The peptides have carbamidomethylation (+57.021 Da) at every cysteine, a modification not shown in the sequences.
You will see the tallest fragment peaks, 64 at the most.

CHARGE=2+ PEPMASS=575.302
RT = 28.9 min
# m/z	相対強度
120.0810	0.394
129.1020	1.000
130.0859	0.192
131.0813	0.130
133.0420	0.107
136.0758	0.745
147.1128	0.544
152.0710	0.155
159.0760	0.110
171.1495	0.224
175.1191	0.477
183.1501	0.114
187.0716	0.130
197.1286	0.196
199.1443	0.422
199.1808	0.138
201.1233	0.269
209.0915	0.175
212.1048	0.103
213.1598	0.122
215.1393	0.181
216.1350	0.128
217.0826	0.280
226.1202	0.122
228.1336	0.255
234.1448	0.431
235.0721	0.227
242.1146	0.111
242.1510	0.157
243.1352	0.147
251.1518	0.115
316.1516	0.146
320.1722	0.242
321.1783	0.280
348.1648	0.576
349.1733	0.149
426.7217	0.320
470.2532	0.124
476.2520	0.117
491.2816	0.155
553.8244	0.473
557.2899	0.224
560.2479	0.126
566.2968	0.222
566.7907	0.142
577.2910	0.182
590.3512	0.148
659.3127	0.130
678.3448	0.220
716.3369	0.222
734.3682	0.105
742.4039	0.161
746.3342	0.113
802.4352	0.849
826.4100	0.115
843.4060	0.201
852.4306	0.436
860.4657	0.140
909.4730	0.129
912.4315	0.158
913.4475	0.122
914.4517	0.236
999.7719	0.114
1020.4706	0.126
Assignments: 147.1128: y1 +K; 234.1448: y2 +S; 321.1783: y3 +S; 491.2816: y5 +GI; 590.3512: y6 +V; 802.4352: y8 +PD; 470.2532: y9++ +H; 348.1648: b3 +(-17.03)-QVH; 560.2479: b5 +PD; 659.3127: b6 +V; 716.3369: b7 +G; 129.1020: y1-H2O; 130.0859: y1-NH3; 216.1350: y2-H2O; 320.1722: a3; 566.2968: precursor-H2O++; 566.7907: precursor-NH3++
Sequences that fit: {"(-17.03)-QVHPDVGISSK": "very strong"}
Modifications: cyclisation to pyroglutamate on the N-terminus; Elemental formula: C50H80N14O17; Share of listed intensity explained: 36%; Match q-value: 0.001; Measured neutral mass: 1148.589 Da; Stretches of unproven order: Q1-V2, P4-D5

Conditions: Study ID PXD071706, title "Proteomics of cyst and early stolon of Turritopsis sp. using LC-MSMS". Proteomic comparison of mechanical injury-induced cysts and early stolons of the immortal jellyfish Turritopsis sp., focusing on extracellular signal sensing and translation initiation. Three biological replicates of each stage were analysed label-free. Recorded for this sample: organism: Turritopsis sp; material: early stolon; treatment: mechanical injury. Protein cleavage by trypsin. Acquisition: HCD on LTQ Orbitrap.